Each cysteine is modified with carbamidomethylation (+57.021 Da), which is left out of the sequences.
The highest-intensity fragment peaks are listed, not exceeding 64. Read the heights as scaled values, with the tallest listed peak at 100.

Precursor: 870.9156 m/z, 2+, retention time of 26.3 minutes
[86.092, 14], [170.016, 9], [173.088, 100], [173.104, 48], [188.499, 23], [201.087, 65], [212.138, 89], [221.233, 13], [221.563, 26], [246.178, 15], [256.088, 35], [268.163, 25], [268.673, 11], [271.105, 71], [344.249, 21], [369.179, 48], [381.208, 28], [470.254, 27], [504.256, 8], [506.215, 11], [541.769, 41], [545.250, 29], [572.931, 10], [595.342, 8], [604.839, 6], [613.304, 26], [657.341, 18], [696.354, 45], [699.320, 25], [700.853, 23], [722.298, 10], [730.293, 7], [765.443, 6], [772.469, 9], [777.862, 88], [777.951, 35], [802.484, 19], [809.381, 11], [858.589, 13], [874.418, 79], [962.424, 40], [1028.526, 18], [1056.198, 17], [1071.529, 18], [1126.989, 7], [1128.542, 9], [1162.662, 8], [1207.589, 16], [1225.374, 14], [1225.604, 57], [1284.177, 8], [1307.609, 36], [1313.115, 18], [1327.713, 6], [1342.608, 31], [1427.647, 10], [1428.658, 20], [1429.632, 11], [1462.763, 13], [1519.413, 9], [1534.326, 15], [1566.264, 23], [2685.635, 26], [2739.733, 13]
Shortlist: {"EALSDPGDFLLSDFSK": 0.90}
Formula: C78H117N17O28
Calculated monoisotopic mass: 1739.8254 Da
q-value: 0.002
Measured neutral mass: 1739.817 Da
Order taken from the database: E1-A2, S4-D5, D8-L10, L11-D13, F14-K16
Fragment annotation:
[86.092, 14] none, [170.016, 9] none, [173.088, 100] a2, [173.104, 48] none, [188.499, 23] none, [201.087, 65] b2, [212.138, 89] none, [221.233, 13] none, [221.563, 26] none, [246.178, 15] none, [256.088, 35] none, [268.163, 25] none, [268.673, 11] none, [271.105, 71] none, [344.249, 21] none, [369.179, 48] none, [381.208, 28] y3, [470.254, 27] y8-17(2+), [504.256, 8] none, [506.215, 11] none, [541.769, 41] none, [545.250, 29] none, [572.931, 10] none, [595.342, 8] none, [604.839, 6] none, [613.304, 26] none, [657.341, 18] none, [696.354, 45] y6, [699.320, 25] none, [700.853, 23] none, [722.298, 10] none, [730.293, 7] none, [765.443, 6] none, [772.469, 9] none, [777.862, 88] none, [777.951, 35] none, [802.484, 19] none, [809.381, 11] none, [858.589, 13] none, [874.418, 79] none, [962.424, 40] none, [1028.526, 18] none, [1056.198, 17] none, [1071.529, 18] y9, [1126.989, 7] none, [1128.542, 9] y10, [1162.662, 8] none, [1207.589, 16] y11-18, [1225.374, 14] none, [1225.604, 57] y11, [1284.177, 8] none, [1307.609, 36] none, [1313.115, 18] none, [1327.713, 6] none, [1342.608, 31] b13-18, [1427.647, 10] y13, [1428.658, 20] none, [1429.632, 11] none, [1462.763, 13] none, [1519.413, 9] none, [1534.326, 15] none, [1566.264, 23] none, [2685.635, 26] none, [2739.733, 13] none

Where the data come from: Sample conditions: organism: Sesbania bispinosa; material: seed; extract: Tris-HCl buffer extract, ammonium sulfate precipitated, SDS-PAGE in-gel tryptic digest. Digest: trypsin. MS instrument: 6540 Q-TOF LC/MS.